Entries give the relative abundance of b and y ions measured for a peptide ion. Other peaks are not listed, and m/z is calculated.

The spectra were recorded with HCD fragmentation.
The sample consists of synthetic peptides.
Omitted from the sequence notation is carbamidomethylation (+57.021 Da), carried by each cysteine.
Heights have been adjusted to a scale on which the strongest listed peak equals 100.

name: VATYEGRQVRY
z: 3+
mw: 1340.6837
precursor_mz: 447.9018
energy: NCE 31
Mz: [171.113, 182.081, 272.160, 338.182, 389.720, 454.241, 535.773, 565.309, 586.296, 621.815]
rel_int: [16, 15, 1, 1, 17, 16, 19, 2, 100, 86]
ion: ["b2", "y1", "b3", "y2", "y6^2+", "y7^2+", "y8^2+", "y4", "y9^2+", "y10^2+"]

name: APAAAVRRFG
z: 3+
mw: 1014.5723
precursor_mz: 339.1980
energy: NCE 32
Mz: [169.097, 240.134, 311.171, 353.211, 379.209, 388.730, 424.248, 472.775, 705.415, 776.453]
rel_int: [9, 3, 2, 3, 3, 22, 100, 22, 1, 1]
ion: ["b2", "b3", "b4", "y6^2+", "y3", "y7^2+", "y8^2+", "y9^2+", "y6", "y7"]

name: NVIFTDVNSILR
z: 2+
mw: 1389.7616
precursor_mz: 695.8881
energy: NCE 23
Mz: [175.119, 214.119, 288.203, 327.203, 474.271, 488.319, 532.790, 575.319, 589.332, 602.362, 690.346, 701.430, 789.414, 816.457, 917.505, 1064.573, 1177.658]
rel_int: [3, 63, 3, 50, 9, 2, 3, 5, 19, 9, 3, 8, 2, 17, 49, 100, 69]
ion: ["y1", "b2", "y2", "b3", "b4", "y4", "y9^2+", "b5", "y10^2+", "y5", "b6", "y6", "b7", "y7", "y8", "y9", "y10"]